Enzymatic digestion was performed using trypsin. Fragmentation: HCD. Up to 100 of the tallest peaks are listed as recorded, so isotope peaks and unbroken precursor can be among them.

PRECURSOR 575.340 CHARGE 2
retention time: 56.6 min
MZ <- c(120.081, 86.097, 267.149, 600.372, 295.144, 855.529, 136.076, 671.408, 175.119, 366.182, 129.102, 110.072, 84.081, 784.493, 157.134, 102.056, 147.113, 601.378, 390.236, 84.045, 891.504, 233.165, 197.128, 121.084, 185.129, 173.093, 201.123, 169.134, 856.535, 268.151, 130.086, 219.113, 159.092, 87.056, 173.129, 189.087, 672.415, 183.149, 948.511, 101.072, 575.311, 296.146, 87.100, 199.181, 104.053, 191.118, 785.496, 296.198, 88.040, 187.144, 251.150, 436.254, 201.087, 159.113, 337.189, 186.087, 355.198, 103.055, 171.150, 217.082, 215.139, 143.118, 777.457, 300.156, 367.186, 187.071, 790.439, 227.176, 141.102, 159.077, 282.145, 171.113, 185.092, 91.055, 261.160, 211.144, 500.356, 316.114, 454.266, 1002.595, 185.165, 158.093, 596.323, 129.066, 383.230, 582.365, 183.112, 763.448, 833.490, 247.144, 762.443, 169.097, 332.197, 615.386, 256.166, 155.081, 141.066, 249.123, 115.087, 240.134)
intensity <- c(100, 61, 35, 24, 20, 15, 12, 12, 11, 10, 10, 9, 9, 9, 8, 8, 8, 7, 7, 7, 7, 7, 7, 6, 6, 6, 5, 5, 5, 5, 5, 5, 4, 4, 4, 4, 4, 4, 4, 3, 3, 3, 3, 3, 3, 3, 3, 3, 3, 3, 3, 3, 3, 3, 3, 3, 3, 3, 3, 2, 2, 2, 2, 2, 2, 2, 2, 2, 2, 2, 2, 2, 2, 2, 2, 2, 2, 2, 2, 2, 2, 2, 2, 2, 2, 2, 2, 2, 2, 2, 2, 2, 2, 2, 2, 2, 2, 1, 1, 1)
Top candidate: FFALAPIGSVK [99%]
PTMs: none
Molecular formula: C57H88N12O13
Calculated monoisotopic mass: 1148.6594 Da
Share of listed intensity explained: 67%
Backbone bonds with an ion: 7 of 10
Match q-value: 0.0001
Stretches of unproven order: P6-I7, G8-V10
Peaks accounted for:
84.08: imm(K-17)
86.10: imm(L/I)
87.10: imm(L/I) 13C
120.08: imm(F)
121.08: imm(F) 13C
129.10: y1-18
130.09: y1-17
141.10: internal AP-28
143.12: internal IG-28
147.11: y1
157.13: internal AL-28
169.10: internal AP
171.11: internal IG
183.15: internal PI-28
185.13: internal AL
191.12: internal FA-28
211.14: internal PI
219.11: internal FA
256.17: internal ALA
267.15: a2
268.15: a2 13C
295.14: b2
296.15: b2 13C
332.20: internal FAL
355.20: internal PIGS
366.18: b3
367.19: b3 13C
390.24: y4
454.27: internal PIGSV
582.37: y6-18
600.37: y6
601.38: y6 13C
671.41: y7
672.42: y7 13C
784.49: y8
785.50: y8 13C
855.53: y9
856.54: y9 13C
1002.60: y10